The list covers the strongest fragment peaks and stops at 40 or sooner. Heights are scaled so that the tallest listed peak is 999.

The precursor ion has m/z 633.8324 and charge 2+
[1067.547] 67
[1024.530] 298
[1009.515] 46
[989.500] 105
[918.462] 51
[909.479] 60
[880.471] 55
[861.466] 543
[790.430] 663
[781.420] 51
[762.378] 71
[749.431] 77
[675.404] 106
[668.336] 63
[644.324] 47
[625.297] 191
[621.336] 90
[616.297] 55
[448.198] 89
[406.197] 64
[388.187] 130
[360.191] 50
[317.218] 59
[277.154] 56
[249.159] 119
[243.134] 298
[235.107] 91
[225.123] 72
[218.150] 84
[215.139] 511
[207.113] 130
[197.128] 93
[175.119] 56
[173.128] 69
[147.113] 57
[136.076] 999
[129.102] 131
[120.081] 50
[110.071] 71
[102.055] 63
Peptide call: ELYAN(+0.98)GTSLVAK [0.99]
Modified residues: deamidation on N5
Chemical formula: C56H91N13O20
Monoisotopic mass: 1265.6503 Da
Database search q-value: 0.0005
Order not shown by the fragments: E1-L2, G6-L9
Fragment ions: y1 147.113, y2 218.150, y3 317.218, y7 675.404, y8 790.430, y9 861.466, y10 1024.530, b2 243.134, b3 406.197, y1-18 129.102, b2-18 225.123, b3-18 388.187, a1 102.055, a2 215.139, int YA-28 207.113, int YA 235.107, int LY-28 249.159, int LY 277.154, Y immonium 136.076

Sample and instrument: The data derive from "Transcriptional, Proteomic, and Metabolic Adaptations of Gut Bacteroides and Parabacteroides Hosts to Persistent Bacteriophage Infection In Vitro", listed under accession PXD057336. Enzymatic digestion was performed using trypsin. Spectra were recorded on Orbitrap Exploris 480 using HCD fragmentation.